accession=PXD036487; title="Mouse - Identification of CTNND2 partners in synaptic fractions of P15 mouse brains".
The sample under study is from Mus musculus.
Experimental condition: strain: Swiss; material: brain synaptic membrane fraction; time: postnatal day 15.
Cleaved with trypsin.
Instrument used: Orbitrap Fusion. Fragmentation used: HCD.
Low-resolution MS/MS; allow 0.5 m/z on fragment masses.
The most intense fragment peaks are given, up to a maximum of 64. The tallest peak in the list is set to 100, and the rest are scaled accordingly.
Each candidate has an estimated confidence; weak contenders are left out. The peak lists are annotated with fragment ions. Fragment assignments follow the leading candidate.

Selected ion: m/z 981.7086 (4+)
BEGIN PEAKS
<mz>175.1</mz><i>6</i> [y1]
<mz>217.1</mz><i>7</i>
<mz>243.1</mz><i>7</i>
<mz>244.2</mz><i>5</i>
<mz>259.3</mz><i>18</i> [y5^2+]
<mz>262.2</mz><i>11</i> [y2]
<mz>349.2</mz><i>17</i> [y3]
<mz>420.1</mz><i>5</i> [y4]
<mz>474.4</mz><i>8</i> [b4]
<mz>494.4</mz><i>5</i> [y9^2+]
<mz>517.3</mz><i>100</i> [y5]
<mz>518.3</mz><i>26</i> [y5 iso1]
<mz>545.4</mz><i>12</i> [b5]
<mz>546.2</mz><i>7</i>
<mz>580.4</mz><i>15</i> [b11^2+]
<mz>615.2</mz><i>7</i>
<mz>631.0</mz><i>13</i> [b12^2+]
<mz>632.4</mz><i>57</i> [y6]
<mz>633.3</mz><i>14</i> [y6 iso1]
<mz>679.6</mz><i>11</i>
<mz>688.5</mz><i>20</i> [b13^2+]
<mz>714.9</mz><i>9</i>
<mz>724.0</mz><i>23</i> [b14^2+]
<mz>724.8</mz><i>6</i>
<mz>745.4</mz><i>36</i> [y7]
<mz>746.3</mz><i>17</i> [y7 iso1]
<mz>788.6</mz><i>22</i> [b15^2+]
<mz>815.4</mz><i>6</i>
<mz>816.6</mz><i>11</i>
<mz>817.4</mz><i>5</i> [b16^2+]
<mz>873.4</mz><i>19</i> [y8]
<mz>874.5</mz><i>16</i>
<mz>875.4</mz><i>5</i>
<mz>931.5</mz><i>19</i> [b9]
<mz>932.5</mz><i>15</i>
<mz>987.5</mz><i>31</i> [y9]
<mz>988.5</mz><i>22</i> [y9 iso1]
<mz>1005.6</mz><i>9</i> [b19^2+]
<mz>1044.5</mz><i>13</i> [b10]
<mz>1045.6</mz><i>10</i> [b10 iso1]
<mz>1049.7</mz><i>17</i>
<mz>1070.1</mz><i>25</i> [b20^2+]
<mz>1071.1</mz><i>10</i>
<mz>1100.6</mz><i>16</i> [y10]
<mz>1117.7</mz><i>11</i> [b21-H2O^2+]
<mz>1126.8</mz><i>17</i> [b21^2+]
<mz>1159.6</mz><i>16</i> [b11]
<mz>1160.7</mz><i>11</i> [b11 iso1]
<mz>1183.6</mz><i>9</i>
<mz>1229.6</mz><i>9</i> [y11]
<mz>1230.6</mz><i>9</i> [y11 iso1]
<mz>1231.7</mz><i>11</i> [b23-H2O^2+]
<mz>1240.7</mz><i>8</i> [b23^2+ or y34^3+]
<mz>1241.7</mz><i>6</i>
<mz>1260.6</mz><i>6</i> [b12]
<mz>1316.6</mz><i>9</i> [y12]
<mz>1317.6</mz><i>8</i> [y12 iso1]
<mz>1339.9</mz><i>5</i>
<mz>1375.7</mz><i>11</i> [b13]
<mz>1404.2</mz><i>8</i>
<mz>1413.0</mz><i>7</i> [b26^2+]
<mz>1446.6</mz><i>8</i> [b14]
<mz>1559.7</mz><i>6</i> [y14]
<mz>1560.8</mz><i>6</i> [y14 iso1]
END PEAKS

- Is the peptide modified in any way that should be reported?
  No.

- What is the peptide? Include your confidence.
  GFLRAPSSDLDTDAEGDDFELLDQSELNQLDPASSR (almost certain)

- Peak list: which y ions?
  y1, y2, y3, y4, y5, y6, y7, y8, y9, y10, y11, y12 and y14.

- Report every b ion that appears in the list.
  b4, b5, b9, b10, b11, b12, b13, b14, b15, b16, b19, b20, b21 and b26.

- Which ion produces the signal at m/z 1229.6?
  The ion observed at m/z 1229.6 is y11. It represents the last 11 residues (ELNQLDPASSR), charge 1+.

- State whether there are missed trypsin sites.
  Total missed: 1 (after R4).